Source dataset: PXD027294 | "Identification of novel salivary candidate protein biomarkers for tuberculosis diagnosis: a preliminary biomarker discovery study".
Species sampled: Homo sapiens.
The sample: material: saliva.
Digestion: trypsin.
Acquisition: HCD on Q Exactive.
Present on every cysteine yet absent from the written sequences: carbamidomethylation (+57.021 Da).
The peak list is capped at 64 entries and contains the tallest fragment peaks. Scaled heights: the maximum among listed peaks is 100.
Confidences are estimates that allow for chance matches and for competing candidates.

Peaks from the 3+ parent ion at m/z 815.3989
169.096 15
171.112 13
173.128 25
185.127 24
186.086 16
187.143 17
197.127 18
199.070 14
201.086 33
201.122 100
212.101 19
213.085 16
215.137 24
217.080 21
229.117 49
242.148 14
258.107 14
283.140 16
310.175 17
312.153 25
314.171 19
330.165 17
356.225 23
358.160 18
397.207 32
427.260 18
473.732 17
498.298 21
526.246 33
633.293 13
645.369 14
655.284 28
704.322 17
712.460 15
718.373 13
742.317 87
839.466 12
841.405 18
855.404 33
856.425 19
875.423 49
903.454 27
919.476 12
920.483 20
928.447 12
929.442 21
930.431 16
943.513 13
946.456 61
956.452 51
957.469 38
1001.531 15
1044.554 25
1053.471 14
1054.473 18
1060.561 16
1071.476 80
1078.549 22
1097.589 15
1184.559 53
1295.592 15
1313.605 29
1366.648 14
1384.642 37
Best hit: LAKTAFDEAIAELDTLSEESYK [90%]
Mods: none; Theoretical neutral mass: 2443.2006 Da; Error: -10.5 ppm; Intensity explained: 40%; Cleavages seen: 12 of 21; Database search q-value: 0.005; From protein: 14-3-3 protein zeta/delta (YWHAZ, P63104); Location: 191-212; Organism: Homo sapiens; Precursor neutral mass: 2443.175 Da; Peptide ends: one end was not made by the enzyme
Peak annotations:
185.127,b2
310.175,y2
312.153,int LDT-H2O
314.171,int EAI
330.165,int LDT
358.160,int ELD
397.207,y3
526.246,y4
655.284,y5
742.317,y6
855.404,y7
956.452,y8
1053.471,y9-H2O
1054.473,y9-H2O 13C
1060.561,b10
1071.476,y9
1184.559,y10
1295.592,y11-H2O
1313.605,y11
1384.642,y12